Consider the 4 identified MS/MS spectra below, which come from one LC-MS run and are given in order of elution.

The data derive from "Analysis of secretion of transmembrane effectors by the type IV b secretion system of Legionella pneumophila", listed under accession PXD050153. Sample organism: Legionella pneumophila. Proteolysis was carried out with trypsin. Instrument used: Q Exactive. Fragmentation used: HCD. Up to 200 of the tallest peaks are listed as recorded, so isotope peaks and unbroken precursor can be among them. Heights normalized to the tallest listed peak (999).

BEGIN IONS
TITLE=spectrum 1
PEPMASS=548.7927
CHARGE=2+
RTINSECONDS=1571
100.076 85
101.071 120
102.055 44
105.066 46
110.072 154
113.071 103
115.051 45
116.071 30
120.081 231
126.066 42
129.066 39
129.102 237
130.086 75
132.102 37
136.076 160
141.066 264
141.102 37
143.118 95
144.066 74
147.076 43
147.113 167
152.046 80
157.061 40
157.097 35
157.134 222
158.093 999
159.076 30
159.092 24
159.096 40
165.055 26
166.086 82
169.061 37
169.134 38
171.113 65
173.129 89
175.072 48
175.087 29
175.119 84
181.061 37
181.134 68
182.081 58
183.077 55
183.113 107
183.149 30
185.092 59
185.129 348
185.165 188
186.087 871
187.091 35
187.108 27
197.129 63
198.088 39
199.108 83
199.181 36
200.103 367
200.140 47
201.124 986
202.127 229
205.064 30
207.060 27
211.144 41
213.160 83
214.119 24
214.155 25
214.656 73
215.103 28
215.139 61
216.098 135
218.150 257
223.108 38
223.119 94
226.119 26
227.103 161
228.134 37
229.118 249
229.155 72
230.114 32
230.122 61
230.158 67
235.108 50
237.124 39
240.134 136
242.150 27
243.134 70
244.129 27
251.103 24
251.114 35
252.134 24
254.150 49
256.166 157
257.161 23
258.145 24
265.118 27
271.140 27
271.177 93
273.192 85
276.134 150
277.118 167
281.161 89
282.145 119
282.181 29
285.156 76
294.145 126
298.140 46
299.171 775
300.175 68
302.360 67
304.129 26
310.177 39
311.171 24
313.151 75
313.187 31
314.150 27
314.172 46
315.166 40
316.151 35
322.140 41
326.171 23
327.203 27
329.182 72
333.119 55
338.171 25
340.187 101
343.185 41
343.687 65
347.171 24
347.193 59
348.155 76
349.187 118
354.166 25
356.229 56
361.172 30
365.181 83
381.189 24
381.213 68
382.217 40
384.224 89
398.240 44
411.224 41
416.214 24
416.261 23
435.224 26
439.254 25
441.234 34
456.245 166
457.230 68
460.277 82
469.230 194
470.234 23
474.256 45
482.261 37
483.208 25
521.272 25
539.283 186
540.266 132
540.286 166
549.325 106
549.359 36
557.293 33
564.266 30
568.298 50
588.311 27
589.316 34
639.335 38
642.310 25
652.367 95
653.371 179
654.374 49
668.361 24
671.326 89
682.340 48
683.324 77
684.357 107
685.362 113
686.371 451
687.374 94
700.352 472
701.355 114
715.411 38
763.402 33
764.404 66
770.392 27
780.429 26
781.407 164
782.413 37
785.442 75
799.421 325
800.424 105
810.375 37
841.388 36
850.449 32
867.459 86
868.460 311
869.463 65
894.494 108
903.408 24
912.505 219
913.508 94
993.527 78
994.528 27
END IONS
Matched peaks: y1 +K (147.113); y2 +A (218.150); y3 +Y (381.213); y4 +T (482.261); y5 +G (539.283); y6 +L (652.367); y7 +Q (780.429); y8 +S (867.459); b2 +DL (229.118); b3 +S (316.151); b5 +QL (557.293); y1-H2O (129.102); y1-NH3 (130.086); y2-H2O (200.140); y5-H2O (521.272); y7-NH3 (763.402); b3-H2O (298.140); b5-NH3 (540.266); a2 (201.124); immonium Q (101.071); immonium Y (136.076); a2 M+1 (202.127); b2 M+1 (230.122); y5 M+1 (540.286); y6 M+1 (653.371); y6 M+2 (654.374); y7-NH3 M+1 (764.404); y8 M+1 (868.460); y8 M+2 (869.463)
Plausible peptides:
#1 DLSQLGTYAK selected as M+1 (prob. 0.85)

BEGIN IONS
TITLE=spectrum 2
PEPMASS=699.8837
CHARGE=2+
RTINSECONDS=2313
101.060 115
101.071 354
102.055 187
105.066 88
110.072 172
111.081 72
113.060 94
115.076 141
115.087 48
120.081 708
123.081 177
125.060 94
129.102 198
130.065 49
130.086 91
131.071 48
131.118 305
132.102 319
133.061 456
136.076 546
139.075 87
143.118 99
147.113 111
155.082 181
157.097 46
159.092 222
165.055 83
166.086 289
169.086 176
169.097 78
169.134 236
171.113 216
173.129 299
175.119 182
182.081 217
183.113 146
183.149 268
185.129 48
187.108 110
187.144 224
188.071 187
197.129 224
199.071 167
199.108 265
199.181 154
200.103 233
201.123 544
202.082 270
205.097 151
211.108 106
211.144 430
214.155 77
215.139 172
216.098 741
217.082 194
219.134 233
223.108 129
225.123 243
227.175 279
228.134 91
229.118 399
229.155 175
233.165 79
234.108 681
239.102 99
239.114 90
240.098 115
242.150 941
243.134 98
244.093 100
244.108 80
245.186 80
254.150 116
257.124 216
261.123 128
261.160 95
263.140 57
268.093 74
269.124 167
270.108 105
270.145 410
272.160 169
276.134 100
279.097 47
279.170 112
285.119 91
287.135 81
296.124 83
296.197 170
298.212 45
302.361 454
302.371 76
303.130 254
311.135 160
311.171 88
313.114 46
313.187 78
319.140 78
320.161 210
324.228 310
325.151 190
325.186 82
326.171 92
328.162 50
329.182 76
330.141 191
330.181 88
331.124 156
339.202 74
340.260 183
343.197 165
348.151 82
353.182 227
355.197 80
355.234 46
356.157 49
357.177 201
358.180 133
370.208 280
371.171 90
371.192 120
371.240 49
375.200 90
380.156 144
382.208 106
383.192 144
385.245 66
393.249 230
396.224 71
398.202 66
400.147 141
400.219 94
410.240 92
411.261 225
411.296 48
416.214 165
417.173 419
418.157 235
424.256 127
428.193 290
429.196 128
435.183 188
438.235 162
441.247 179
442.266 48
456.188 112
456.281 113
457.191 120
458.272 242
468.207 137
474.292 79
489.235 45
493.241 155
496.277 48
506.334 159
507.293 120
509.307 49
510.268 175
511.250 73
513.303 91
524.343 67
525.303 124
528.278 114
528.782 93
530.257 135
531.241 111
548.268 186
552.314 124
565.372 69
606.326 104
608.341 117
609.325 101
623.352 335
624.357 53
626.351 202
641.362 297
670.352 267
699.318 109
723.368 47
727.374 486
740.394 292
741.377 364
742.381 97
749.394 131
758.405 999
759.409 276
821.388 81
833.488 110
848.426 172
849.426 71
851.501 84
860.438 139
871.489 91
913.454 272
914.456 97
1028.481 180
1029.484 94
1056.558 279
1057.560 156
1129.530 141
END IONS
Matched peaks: y1 +N (133.061); y2 +T (234.108); y3 +N (348.151); y4 +S (435.183); y5 +L (548.268); y7 +PL (758.405); y8 +L (871.489); b2 +LQ (242.150); b3 +Q (370.208); b4 +A (441.247); b5 +S (528.278); b6 +L (641.362); b8 +PL (851.501); y2-H2O (216.098); y2-NH3 (217.082); y3-H2O (330.141); y3-NH3 (331.124); y4-H2O (417.173); y4-NH3 (418.157); y5-H2O (530.257); y5-NH3 (531.241); y7-H2O (740.394); y7-NH3 (741.377); b2-NH3 (225.123); b3-NH3 (353.182); b5-H2O (510.268); b5-NH3 (511.250); b6-H2O (623.352); b8-H2O (833.488); a2 (214.155); ASL-H2O internal (254.150); QAS-H2O internal (269.124); ASL internal (272.160); SNT-H2O internal (285.119); QAS internal (287.135); SNT internal (303.130); LPL internal (324.228); QQA internal (328.162); QASL internal (400.219); SLPL internal (411.261); LSNT internal (416.214); PLLSN internal (525.303); PLLSNT internal (626.351); immonium Q (101.071); b6-H2O M+1 (624.357); y7-NH3 M+1 (742.381); y7 M+1 (759.409)
Plausible peptides:
#1 LQQASLPLLSNTN (prob. 0.99)
Mass error: +1.0 ppm

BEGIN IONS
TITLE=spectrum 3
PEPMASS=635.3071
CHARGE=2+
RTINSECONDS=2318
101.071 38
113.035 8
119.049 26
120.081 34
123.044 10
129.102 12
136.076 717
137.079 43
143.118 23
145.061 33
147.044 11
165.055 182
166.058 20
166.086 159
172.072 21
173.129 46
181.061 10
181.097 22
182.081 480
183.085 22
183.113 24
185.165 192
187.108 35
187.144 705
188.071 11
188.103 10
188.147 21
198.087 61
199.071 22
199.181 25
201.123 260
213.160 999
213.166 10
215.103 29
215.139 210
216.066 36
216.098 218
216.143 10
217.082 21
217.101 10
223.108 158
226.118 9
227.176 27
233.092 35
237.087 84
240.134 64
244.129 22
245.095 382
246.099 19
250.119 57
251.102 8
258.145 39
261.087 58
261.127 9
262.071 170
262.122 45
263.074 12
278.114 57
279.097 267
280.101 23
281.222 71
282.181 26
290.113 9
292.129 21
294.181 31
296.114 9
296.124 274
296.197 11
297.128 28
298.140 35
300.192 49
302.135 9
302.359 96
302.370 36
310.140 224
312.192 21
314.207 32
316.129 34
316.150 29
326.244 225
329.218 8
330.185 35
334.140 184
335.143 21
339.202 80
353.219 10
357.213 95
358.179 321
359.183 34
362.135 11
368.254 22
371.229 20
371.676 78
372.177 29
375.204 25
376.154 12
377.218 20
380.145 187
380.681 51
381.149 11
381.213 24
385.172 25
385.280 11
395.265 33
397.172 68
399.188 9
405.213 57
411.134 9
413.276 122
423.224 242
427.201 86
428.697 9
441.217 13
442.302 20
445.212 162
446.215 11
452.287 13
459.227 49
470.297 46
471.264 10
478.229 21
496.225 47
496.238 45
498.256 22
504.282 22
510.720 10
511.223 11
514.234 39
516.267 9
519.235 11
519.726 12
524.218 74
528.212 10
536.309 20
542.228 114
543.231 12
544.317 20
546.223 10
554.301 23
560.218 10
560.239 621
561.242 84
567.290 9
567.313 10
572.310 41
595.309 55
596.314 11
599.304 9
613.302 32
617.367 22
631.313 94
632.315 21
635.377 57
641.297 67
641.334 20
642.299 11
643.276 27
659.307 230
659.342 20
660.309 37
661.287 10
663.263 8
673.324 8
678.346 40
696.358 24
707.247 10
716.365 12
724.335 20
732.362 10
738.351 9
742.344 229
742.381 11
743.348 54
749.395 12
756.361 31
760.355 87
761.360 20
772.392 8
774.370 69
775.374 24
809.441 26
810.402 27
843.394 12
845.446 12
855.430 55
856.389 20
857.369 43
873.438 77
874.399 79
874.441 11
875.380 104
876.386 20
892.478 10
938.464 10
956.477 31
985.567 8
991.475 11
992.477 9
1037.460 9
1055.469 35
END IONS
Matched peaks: y1 +Y (182.081); y2 +N (296.124); y3 +T (397.172); y4 +V (496.238); y9 (1055.469); b2 +TL (215.139); b3 +P (312.192); b4 +M[Oxidation] (459.227); b5 +L (572.310); b6 +S (659.342); b7 +D (774.370); b8 +V (873.438); y2-H2O (278.114); y2-NH3 (279.097); y3-NH3 (380.145); y4-H2O (478.229); y9-CH4SO (991.475); y9-H2O (1037.460); b3-H2O (294.181); b4-H2O (441.217); b5-H2O (554.301); b6-H2O (641.334); b7-H2O (756.361); b8-CH4SO (809.441); b8-H2O (855.430); b9-H2O (956.477); a2 (187.144); a5 (544.317); a8 (845.446); LSD-H2O internal (298.140); SDV internal (302.135); LSD internal (316.150); LPM[Oxidation] internal (358.179); PM[Oxidation]LS internal (445.212); LPM[Oxidation]L internal (471.264); PM[Oxidation]LSD internal (560.239); PM[Oxidation]LSDV internal (659.307); immonium Y (136.076); immonium Y M+1 (137.079); y1 M+1 (183.085); a2 M+1 (188.147); b2 M+1 (216.143); y2-NH3 M+1 (280.101); y2 M+1 (297.128); LPM[Oxidation] internal M+1 (359.183); y3-NH3 M+1 (381.149); PM[Oxidation]LS internal M+1 (446.215); PM[Oxidation]LSD internal M+1 (561.242); PM[Oxidation]LSDV internal M+1 (660.309); b7 M+1 (775.374); b8 M+1 (874.441); y9-CH4SO M+1 (992.477)
Plausible peptides:
#1 TLPM[Oxidation]LSDVTNY (prob. 0.99)
Mass error: +3.0 ppm

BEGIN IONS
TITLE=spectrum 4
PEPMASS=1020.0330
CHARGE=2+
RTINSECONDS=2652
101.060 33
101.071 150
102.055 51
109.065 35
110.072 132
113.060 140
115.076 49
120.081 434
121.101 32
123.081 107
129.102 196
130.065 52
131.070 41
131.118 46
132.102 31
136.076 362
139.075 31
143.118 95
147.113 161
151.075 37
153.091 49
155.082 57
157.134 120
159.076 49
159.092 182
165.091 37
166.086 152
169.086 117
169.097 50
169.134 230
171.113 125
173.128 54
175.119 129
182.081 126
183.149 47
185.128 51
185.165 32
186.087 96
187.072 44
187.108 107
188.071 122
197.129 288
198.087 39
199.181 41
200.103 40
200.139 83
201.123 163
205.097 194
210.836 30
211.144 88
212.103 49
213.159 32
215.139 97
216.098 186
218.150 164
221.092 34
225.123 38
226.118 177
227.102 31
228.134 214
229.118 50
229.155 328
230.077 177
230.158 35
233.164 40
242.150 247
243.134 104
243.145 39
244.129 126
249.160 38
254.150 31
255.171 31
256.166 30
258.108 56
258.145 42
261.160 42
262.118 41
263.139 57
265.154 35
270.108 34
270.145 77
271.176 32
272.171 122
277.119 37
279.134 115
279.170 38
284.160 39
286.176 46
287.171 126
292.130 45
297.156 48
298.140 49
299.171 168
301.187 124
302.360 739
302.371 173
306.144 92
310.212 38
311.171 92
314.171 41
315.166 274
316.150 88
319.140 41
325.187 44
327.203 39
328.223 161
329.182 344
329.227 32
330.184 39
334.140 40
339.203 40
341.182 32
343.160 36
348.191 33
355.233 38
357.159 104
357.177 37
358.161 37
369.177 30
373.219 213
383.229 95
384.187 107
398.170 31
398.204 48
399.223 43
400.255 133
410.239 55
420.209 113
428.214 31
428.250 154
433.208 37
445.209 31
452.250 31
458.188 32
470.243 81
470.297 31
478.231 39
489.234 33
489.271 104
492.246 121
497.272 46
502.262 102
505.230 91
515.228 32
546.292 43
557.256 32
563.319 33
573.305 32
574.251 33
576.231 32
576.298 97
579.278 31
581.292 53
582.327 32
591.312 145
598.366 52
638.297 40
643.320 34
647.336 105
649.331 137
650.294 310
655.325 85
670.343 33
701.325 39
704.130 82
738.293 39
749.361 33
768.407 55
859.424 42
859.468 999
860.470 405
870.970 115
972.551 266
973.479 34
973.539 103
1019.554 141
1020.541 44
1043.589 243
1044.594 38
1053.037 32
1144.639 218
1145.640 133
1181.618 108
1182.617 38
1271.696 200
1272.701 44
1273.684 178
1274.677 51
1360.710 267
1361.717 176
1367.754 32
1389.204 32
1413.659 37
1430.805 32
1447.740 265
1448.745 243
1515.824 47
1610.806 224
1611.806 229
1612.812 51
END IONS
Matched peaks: y1 +R (175.119); y2 +P (272.171); y3 +T (373.219); y4 +E (502.262); y5 +F (649.331); y7 +PL (859.468); y8 +L (972.551); y9 +A (1043.589); y10 +T (1144.639); y11 +E (1273.684); y12 +S (1360.710); y13 +S (1447.740); y14 +Y (1610.806); b2 +VS (187.108); b3 +G (244.129); b4 +A (315.166); b5 +I (428.250); b6 +Y (591.312); b2-H2O (169.097); b3-H2O (226.118); b4-H2O (297.156); b5-H2O (410.239); b6-H2O (573.305); a4 (287.171); a5 (400.255); a6 (563.319); SGA-H2O internal (198.087); SGA internal (216.098); GAI internal (242.150); TAL internal (286.176); SGAI internal (329.182); AIY internal (348.191); TALP internal (383.229); immonium E (102.055); immonium F (120.081); immonium Y (136.076); SGAI internal M+1 (330.184); y7 M+1 (860.470); y9 M+1 (1044.594); y10 M+1 (1145.640); y11 M+1 (1274.677); y12 M+1 (1361.717); y13 M+1 (1448.745); y14 M+1 (1611.806); y14 M+2 (1612.812)
Plausible peptides:
#1 VSGAIYSSETALPLFETPR selected as M+1 (prob. 0.99)